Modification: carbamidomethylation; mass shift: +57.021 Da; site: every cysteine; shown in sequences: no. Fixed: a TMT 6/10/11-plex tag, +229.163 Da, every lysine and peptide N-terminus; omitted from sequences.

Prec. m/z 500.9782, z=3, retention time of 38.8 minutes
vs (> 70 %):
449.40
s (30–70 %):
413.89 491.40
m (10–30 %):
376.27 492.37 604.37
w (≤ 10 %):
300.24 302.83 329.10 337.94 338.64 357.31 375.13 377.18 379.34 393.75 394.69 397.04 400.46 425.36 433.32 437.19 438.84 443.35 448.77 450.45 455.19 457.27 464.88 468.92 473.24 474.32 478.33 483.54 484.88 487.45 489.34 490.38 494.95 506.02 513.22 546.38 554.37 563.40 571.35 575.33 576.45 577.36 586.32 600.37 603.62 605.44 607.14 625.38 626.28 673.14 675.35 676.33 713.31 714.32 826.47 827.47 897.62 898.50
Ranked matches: {"NGQALLALDK": "confident, 99%"}
Chemical formula: C61[13C]8H119N15[15N]2O19; Calculated monoisotopic mass: 1499.9077 Da; Error: +3.4 ppm; Matched intensity: 79%; Backbone bonds with an ion: 6 of 9; Protein: Actin-binding LIM protein 1 (ABLIM1, O14639); Location: 235-244; Taxon: Homo sapiens; Order taken from the database: N1-A4
Annotated peaks: {"b5^2": 357.31, "y1": 376.27, "y1 iso1": 377.18, "b6^2": 413.89, "b7^2": 449.40, "y2-H2O": 473.24, "y2": 491.40, "y2 iso1": 492.37, "b9^2": 563.40, "y3-H2O": 586.32, "b4": 600.37, "y3": 604.37, "y3 iso1": 605.44, "y4": 675.35, "b5": 713.31, "b5 iso1": 714.32, "b6": 826.47, "b6 iso1": 827.47, "b7": 897.62, "b7 iso1": 898.50}

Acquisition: The specimen is from Homo sapiens. Doxycycline-induced AT1R-APEX cells, biotin-phenol/H2O2 labeling, TCA precipitation, streptavidin enrichment, LysC/trypsin on-bead digestion, SL-TMT labeling and pooling, Sep-Pak C18; Orbitrap Fusion / Fusion Lumos LC-MS/MS. Experimental condition: material: cells (streptavidin-enriched proximity-labeled proteins); genotype: doxycycline-inducible AT1R-APEX overexpression; extract: biotin-streptavidin enrichment; method: TMT multiplexed labeling, Orbitrap. The proteins had been digested by trypsin. Fragmentation by CID. Fragment tolerance: 0.5 m/z.